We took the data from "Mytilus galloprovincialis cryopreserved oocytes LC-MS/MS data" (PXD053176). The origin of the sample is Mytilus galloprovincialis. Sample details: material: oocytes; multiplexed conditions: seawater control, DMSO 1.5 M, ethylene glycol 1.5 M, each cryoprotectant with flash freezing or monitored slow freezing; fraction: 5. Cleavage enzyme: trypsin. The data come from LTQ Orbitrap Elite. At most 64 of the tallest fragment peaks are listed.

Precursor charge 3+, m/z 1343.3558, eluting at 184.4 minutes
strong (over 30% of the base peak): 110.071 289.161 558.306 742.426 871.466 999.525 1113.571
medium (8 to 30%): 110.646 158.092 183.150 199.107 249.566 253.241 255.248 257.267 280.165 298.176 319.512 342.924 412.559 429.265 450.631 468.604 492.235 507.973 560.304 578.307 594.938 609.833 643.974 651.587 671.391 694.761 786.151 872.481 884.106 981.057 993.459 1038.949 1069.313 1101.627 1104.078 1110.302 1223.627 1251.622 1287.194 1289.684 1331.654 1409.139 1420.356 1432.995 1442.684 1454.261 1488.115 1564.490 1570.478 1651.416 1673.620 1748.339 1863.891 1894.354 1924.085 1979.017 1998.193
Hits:
1) (tmt)-AQEIAEQNHLPTVYVIESGGAFLPLQSQIFNDGGR | highly likely
PTMs: a TMT 6/10/11-plex tag on the N-terminus | Precursor error: -4.6 ppm | Intensity explained: 47% | Protein match: methylcrotonoyl-CoA carboxylase (MGAL_10B022238, A0A8B6E8N3) | Organism: Mytilus galloprovincialis | Neutral mass: 4027.046 Da | Order not fixed by the main ion series: A1-Q2, H9-L23, P24-L25, S27-D32, G33-R35
Assignments:
110.071 Imm-H
158.092 y1-17
199.107 internal-PT
280.165 internal-PTV-18
289.161 y3
298.176 internal-PTV
429.265 b2
558.306 b3
560.304 internal-PTVYV
671.391 b4
742.426 b5
871.466 b6
993.459 y9
999.525 b7
1113.571 b8
1331.654 y12
1454.261 b25^2+